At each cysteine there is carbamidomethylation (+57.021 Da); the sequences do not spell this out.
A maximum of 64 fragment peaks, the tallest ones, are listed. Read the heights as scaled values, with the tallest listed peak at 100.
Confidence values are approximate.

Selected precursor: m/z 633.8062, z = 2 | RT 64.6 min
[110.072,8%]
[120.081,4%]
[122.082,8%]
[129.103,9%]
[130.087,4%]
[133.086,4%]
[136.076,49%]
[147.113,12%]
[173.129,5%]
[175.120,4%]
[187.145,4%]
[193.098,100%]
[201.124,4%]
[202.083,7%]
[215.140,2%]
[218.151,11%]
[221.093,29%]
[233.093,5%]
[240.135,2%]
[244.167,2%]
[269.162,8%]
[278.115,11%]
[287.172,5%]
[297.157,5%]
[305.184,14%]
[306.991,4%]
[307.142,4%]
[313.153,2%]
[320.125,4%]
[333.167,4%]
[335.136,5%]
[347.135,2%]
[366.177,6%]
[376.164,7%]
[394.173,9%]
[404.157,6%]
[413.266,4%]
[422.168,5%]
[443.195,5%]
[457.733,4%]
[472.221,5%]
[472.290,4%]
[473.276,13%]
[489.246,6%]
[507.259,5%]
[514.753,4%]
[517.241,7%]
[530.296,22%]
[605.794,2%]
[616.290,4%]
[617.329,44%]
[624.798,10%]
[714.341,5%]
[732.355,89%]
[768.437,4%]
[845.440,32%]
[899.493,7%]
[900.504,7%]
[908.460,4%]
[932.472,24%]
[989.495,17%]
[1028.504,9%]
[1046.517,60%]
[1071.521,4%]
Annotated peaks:
| m/z | ion |
|---|---|
| 129.10 | y1-18 |
| 130.09 | y1-17 |
| 136.08 | Imm-Y |
| 147.11 | y1 |
| 193.10 | a2 |
| 201.12 | y2-17 |
| 202.08 | int. GGS |
| 218.15 | y2 |
| 221.09 | b2 |
| 278.12 | b3 |
| 287.17 | y3-18 |
| 305.18 | y3 |
| 307.14 | a4 |
| 313.15 | int. SGPA |
| 335.14 | b4 |
| 394.17 | a5 |
| 404.16 | b5-18 |
| 422.17 | b5 |
| 457.73 | y10-18^2+ |
| 473.28 | y5 |
| 514.75 | y12-18^2+ |
| 517.24 | b6-18 |
| 530.30 | y6 |
| 617.33 | y7 |
| 624.80 | precursor-18^2+ |
| 714.34 | y8-18 |
| 732.36 | y8 |
| 845.44 | y9 |
| 932.47 | y10 |
| 989.50 | y11 |
| 1028.50 | y12-18 |
| 1046.52 | y12 |
Proposed sequence: GYGGSIDSGPASAK, probability 0.99
Mass error: +7.1 ppm
Matched intensity: 81%
Backbone bonds with an ion: 11 of 13
Measured neutral mass: 1265.598 Da
Order not fixed by the main ion series: G1-Y2, P10-A11

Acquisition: The analysed material came from Homo sapiens. Digestion was done with trypsin. These are HCD spectra.